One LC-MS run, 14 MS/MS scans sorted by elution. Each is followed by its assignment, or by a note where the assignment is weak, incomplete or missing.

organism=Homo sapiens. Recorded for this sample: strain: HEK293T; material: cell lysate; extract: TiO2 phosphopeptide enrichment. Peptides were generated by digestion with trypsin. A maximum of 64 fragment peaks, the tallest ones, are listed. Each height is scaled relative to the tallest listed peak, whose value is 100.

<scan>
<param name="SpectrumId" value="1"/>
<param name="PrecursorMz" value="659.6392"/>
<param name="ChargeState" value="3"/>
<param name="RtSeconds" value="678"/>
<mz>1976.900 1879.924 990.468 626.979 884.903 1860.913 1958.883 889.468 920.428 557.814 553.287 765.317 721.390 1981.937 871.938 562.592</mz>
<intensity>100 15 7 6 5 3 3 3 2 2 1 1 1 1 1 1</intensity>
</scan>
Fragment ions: 553.287: y_5 | 889.468: y_9 | 557.814: y_11^2 | 884.903: y_17^2 | 920.428: y_18^2 | 765.317: b_8-98 | 990.468: b_10-98 | 626.979: precursor-98^3 | 1976.900: precursor
Possible sequences:
#1 HASSSPES[Phospho]PKPAPAPGSHR, probability 0.40
#2 HASSS[Phospho]PESPKPAPAPGSHR, probability 0.35
#3 HASS[Phospho]SPESPKPAPAPGSHR, probability 0.10
#4 HAS[Phospho]SSPESPKPAPAPGSHR, probability 0.05
Precursor neutral mass: 1975.896 Da

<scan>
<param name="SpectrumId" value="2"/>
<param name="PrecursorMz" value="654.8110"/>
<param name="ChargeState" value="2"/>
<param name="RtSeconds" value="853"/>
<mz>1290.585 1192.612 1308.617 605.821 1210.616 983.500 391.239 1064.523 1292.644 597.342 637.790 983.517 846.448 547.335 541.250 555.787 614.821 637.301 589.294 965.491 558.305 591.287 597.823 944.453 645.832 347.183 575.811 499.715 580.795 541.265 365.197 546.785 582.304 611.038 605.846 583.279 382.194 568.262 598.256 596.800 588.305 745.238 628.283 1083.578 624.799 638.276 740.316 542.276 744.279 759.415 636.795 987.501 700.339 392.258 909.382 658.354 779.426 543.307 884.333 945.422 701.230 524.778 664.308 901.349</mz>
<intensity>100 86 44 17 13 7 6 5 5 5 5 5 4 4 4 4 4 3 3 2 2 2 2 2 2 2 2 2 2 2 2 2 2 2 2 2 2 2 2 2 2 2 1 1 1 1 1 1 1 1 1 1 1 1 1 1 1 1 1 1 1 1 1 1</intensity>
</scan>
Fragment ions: 391.239: y_3 | 547.335: y_4 | 541.250: y_8^2 | 365.197: b_3 | 658.354: y_5-18 | 759.415: y_6-18 | 846.448: y_7-98 | 983.500: y_8-98 | 347.183: b_3-18 | 664.308: b_6-98 | 744.279: b_6-18 | 901.349: b_7-17 | 499.715: b_8-17^2 | 1064.523: b_9-98 | 605.821: precursor-98^2 | 1308.617: precursor
Possible sequences:
#1 QVHS[Phospho]TERPFK, probability 0.70
#2 QVHST[Phospho]ERPFK, probability 0.30
Precursor neutral mass: 1307.607 Da

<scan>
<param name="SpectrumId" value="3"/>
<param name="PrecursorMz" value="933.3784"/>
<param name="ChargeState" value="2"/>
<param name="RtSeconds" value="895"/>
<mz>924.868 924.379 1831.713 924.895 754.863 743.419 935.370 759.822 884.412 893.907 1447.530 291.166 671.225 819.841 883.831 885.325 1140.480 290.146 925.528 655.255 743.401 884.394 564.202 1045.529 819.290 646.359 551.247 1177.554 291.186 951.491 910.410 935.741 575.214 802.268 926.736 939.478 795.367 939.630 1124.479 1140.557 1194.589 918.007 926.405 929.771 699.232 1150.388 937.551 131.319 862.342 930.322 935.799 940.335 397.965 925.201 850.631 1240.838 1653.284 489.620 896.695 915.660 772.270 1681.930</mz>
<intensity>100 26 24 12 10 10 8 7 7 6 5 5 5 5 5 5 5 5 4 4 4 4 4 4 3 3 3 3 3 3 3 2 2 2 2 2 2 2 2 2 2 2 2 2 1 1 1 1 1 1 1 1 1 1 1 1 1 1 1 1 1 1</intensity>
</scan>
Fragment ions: 291.166: y_3 | 646.359: y_6 | 743.401: y_7 | 910.410: y_8 | 819.290: b_7 | 1447.530: b_12 | 1194.589: y_11-98 | 802.268: b_7-17 | 884.394: precursor-98^2 | 924.379: precursor-18^2 | 924.868: precursor-17^2
Possible sequences:
#1 QSDQDMNHS[Phospho]PNIQSGK, probability 0.90
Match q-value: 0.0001; Precursor neutral mass: 1864.742 Da; Residues whose order the peaks leave open: Q1-N7, N11-I12, S14-K16

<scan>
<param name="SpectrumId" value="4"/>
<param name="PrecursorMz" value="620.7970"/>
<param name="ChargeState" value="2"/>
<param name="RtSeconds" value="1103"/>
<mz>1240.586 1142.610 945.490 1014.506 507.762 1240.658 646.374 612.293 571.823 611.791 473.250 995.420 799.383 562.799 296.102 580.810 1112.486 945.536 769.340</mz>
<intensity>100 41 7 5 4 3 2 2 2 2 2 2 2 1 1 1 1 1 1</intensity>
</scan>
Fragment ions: 646.374: y_6 | 945.490: y_9 | 473.250: y_9^2 | 1112.486: y_10 | 296.102: b_2 | 995.420: b_9 | 1014.506: y_10-98 | 507.762: y_10-98^2 | 611.791: precursor-18^2 | 1240.586: precursor | 612.293: precursor-18^2 M+1
Possible sequences:
#1 KS[Phospho]PSDTEGLVK, probability 0.90
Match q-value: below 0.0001; Precursor neutral mass: 1239.579 Da; Residues whose order the peaks leave open: P3-D5, T6-L9, V10-K11

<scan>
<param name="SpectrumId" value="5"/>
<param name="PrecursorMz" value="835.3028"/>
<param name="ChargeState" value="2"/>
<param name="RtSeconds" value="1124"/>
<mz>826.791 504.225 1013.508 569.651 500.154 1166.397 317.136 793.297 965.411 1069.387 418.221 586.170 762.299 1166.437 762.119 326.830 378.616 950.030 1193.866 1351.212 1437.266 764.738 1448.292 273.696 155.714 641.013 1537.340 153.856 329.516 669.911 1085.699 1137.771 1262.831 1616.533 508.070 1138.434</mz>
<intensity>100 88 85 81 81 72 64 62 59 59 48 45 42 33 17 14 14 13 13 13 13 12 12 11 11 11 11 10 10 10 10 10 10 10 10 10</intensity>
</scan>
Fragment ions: 793.297: y_7 | 1166.397: y_10 | 762.299: b_6 | 826.791: precursor-17^2
Possible sequences:
#1 STWEEEDSGY[Phospho]GSSR, probability 0.60
Precursor neutral mass: 1668.591 Da

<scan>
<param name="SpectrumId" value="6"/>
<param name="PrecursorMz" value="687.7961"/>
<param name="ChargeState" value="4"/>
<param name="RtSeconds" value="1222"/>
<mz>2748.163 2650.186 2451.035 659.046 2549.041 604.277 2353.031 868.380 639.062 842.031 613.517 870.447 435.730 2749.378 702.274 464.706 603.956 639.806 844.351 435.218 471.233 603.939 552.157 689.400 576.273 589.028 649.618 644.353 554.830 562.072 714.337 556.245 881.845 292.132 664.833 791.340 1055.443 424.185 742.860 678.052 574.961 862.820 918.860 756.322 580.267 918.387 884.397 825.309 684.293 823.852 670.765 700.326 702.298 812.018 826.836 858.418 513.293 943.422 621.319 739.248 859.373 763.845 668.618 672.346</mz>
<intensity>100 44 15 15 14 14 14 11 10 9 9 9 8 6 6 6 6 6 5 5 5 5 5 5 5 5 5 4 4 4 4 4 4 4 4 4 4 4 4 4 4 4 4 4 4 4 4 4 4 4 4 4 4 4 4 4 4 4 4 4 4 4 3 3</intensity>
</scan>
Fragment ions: 644.353: y_6 | 870.447: y_8 | 435.730: y_8^2 | 621.319: y_12^2 | 2549.041: y_24 | 859.373: b_9 | 670.765: b_13^2 | 702.274: b_20^3 | 791.340: b_23^3 | 2451.035: y_24-98 | 464.706: b_10-98^2 | 826.836: b_17-98^2 | 2748.163: precursor
Possible sequences:
#1 KAPSASDSDS[Phospho]KADS[Phospho]DGAKPEPVAMAR, probability 0.35
#2 KAPS[Phospho]ASDSDS[Phospho]KADSDGAKPEPVAMAR, probability 0.10
#3 KAPSAS[Phospho]DSDS[Phospho]KADSDGAKPEPVAMAR, probability 0.10
#4 KAPS[Phospho]ASDS[Phospho]DSKADSDGAKPEPVAMAR, probability 0.05
Precursor neutral mass: 2747.155 Da

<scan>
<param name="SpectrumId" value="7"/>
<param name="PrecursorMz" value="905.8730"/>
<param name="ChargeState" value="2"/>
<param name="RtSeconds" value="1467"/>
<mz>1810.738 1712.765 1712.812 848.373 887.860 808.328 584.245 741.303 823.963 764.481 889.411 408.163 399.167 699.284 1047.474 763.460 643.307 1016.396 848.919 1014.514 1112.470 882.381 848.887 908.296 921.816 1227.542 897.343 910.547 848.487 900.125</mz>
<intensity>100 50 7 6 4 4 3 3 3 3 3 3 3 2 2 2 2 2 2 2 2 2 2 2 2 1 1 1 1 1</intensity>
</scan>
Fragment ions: 882.381: y_7 | 1112.470: y_9 | 584.245: b_5 | 699.284: b_6 | 1014.514: y_9-98 | 897.343: precursor-17^2 | 1810.738: precursor
Possible sequences:
#1 [Gln->pyro-Glu]-QNTAWDTETS[Phospho]PRGER, probability 0.55
#2 [Gln->pyro-Glu]-QNTAWDTET[Phospho]SPRGER, probability 0.05
Precursor neutral mass: 1809.731 Da

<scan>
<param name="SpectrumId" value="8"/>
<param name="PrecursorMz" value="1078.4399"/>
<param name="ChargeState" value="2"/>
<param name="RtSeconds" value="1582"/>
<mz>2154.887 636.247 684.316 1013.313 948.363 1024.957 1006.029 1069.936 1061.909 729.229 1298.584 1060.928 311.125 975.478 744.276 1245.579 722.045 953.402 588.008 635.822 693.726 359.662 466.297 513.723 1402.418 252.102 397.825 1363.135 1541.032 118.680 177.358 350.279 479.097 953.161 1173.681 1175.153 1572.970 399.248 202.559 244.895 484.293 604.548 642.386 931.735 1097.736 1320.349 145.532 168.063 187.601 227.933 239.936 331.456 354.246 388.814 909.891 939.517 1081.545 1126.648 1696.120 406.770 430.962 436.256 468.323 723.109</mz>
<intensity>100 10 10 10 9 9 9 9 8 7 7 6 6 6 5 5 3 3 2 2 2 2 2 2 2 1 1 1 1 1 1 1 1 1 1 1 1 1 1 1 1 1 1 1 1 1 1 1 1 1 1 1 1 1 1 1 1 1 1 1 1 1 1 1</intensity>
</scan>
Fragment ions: 953.402: y_8 | 684.316: b_7 | 948.363: b_9 | 909.891: y_17-98^2 | 1069.936: precursor-17^2
Possible sequences:
#1 AAPWGSNPS[Phospho]PSAESTQAM[Oxidation]DR, probability 0.50
#2 AAPWGSNPSPS[Phospho]AESTQAM[Oxidation]DR, probability 0.05
Precursor neutral mass: 2154.865 Da

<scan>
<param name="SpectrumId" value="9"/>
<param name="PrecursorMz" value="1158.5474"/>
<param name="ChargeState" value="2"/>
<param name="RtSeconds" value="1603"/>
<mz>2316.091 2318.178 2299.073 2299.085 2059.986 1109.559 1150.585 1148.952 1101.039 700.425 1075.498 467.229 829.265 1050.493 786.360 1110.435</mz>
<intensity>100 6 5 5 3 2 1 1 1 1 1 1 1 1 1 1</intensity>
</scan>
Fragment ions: 700.425: y_6 | 2059.986: y_18 | 1109.559: precursor-98^2 | 2316.091: precursor
Possible sequences:
#1 QQPQPSQTES[Phospho]PQEAQIIQAK, probability 0.50
Precursor neutral mass: 2315.080 Da

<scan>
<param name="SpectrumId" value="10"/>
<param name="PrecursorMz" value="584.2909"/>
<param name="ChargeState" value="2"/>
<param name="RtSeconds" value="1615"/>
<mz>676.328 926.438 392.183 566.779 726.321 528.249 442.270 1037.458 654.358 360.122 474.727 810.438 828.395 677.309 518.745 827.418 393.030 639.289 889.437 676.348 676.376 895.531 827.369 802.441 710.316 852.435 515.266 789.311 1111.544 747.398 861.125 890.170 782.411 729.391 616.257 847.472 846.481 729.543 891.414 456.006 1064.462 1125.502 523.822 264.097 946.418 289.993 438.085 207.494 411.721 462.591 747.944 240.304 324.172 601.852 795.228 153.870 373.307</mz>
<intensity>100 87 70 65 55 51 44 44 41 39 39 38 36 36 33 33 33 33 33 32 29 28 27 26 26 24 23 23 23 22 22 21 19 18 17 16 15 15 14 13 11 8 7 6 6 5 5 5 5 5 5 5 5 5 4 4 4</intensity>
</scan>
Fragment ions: 639.289: y_5 | 726.321: y_6 | 827.369: y_7 | 926.438: y_8 | 442.270: b_4 | 729.391: y_7-98 | 518.745: y_9-18^2
Possible sequences:
#1 IQVTSLS[Phospho]PSR, probability 0.65
#2 IQVTSLSPS[Phospho]R, probability 0.20
Precursor neutral mass: 1166.567 Da

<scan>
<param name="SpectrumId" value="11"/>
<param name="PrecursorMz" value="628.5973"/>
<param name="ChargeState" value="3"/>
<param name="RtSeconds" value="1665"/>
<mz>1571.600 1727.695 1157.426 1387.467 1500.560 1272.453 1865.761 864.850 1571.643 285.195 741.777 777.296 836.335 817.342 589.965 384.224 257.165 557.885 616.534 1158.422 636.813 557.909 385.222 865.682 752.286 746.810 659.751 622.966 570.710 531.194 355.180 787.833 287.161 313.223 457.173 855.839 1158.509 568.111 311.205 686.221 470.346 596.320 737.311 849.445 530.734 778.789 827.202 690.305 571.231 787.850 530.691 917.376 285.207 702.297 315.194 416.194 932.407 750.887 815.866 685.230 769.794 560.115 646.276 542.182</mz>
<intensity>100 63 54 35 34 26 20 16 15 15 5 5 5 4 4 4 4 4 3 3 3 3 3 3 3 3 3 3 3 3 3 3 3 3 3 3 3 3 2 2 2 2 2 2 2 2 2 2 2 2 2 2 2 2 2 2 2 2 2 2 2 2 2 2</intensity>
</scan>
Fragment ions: 817.342: y_5 | 530.691: y_6^2 | 1157.426: y_7 | 1272.453: y_8 | 1387.467: y_9 | 1500.560: y_10 | 1571.600: y_11 | 1727.695: y_13 | 384.224: b_5 | 570.710: y_7-17^2 | 685.230: y_9-18^2 | 741.777: y_10-18^2 | 777.296: y_11-18^2 | 855.839: y_13-17^2 | 531.194: y_6^2 M+1 | 1158.422: y_7 M+1
Possible sequences:
#1 GVGVALDDPY[Phospho]ENY[Phospho]RR, probability 0.99
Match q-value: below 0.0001; Precursor neutral mass: 1882.770 Da; Residues whose order the peaks leave open: G1-V2, G3-V4, E11-R15

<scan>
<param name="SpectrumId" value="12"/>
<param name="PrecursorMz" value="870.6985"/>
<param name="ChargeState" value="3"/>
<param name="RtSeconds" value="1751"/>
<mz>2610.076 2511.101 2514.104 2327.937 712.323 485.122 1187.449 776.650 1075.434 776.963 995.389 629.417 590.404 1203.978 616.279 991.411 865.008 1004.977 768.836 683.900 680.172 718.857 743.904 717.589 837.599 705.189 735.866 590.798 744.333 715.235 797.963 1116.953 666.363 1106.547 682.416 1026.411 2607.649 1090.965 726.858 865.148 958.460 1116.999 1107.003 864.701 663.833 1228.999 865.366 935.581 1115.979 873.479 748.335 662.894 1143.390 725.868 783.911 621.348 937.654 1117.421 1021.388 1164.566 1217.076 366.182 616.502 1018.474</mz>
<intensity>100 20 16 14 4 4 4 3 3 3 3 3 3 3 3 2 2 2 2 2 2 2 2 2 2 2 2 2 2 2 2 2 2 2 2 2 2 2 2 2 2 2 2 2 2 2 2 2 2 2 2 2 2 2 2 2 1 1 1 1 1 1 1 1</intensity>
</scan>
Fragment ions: 1187.449: y_11 | 2327.937: y_21 | 712.323: b_14^2 | 1203.978: b_23^2 | 864.701: precursor-18^3 | 2610.076: precursor
Possible sequences:
#1 GPGAPGLAHLQES[Phospho]QAGS[Phospho]DTDVEEGK, probability 0.40
#2 GPGAPGLAHLQES[Phospho]QAGSDT[Phospho]DVEEGK, probability 0.20
Precursor neutral mass: 2609.074 Da

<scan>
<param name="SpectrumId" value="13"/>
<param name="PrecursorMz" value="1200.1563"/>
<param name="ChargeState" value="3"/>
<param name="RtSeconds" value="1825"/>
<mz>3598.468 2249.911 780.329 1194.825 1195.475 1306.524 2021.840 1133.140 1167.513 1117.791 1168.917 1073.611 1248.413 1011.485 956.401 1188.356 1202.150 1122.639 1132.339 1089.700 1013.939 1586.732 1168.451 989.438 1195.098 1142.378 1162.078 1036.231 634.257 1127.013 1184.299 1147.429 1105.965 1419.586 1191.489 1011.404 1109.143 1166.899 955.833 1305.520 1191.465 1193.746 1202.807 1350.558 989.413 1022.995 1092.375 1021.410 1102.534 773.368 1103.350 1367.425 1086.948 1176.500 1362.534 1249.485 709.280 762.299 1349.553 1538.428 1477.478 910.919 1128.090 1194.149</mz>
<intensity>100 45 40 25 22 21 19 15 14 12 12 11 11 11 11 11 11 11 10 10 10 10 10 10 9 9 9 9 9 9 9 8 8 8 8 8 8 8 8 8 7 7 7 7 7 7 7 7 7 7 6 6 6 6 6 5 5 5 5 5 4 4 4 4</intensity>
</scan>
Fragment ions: 780.329: y_15^2 | 2021.840: y_19 | 1011.404: y_19^2 | 2249.911: y_21 | 1305.520: y_25^2 | 762.299: b_7 | 989.413: b_9 | 1191.465: b_11 | 1349.553: b_13 | 1127.013: y_22-98^2 | 1195.475: y_23-18^2 | 1167.513: precursor-98^3 | 1194.149: precursor-18^3 | 3598.468: precursor | 1350.558: b_13 M+1
Possible sequences:
#1 SNDSTEQNLSDGTPMPDSYPTT[Phospho]PSSTDAATSESK, probability 0.15
#2 SNDSTEQNLSDGTPMPDSYPTTPSS[Phospho]TDAATSESK, probability 0.10
#3 SNDSTEQNLSDGTPMPDSYPTTPSST[Phospho]DAATSESK, probability 0.10
#4 SNDSTEQNLSDGTPMPDSY[Phospho]PTTPSSTDAATSESK, probability 0.05
Precursor neutral mass: 3597.447 Da

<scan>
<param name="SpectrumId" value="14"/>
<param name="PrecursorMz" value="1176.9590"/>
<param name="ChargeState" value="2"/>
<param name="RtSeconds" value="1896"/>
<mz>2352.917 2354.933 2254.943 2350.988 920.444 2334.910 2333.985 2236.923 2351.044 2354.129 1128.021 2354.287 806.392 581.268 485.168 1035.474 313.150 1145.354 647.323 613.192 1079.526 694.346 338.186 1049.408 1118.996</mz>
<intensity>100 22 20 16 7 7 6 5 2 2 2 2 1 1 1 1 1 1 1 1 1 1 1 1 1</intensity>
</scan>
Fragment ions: 338.186: y_2 | 581.268: y_4 | 694.346: y_5 | 920.444: y_7 | 1035.474: y_8 | 485.168: b_5-18 | 2352.917: precursor
Possible sequences:
#1 ENSGDY[Phospho]ISENEDPELQDYR, probability 0.60
#2 ENSGDYIS[Phospho]ENEDPELQDYR, probability 0.25
Precursor neutral mass: 2351.903 Da